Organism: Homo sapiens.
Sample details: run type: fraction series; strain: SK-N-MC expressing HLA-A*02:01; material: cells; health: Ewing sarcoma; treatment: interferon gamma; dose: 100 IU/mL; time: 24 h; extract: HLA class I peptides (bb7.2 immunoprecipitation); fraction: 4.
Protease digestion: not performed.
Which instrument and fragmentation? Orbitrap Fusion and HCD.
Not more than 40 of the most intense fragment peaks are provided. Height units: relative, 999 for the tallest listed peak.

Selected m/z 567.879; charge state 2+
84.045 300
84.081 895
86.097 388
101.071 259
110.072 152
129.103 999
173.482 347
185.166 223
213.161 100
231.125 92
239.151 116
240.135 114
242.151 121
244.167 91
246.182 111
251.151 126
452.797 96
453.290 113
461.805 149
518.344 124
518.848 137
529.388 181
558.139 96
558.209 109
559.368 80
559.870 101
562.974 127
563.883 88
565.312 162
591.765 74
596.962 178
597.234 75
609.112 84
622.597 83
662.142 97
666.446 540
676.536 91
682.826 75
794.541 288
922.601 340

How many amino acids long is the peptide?
The peptide is 9 residues long.

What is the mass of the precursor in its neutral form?
M = (m/z − 1.00728) × 2 = 1133.743 Da.

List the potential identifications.
VLQKHLRKL (secure, 99%)

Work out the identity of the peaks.
84.045 is imm Q-NH3 | 84.081 is imm K-NH3 | 86.097 is imm L/I | 101.071 is imm Q | 110.072 is imm H | 185.166 is a_2 | 213.161 is b_2 | 453.290 is y_7-NH3^2 | 461.805 is y_7^2 | 518.344 is y_8^2 | 518.848 is y_8^2 13C | 529.388 is y_4 | 559.368 is p-NH3^2 | 559.870 is p-NH3^2 13C | 666.446 is y_5 | 794.541 is y_6 | 922.601 is y_7

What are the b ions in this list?
b2.

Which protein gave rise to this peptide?
Cytoplasmic dynein 1 heavy chain 1 (DYNC1H1, Q14204), residues 29 to 37.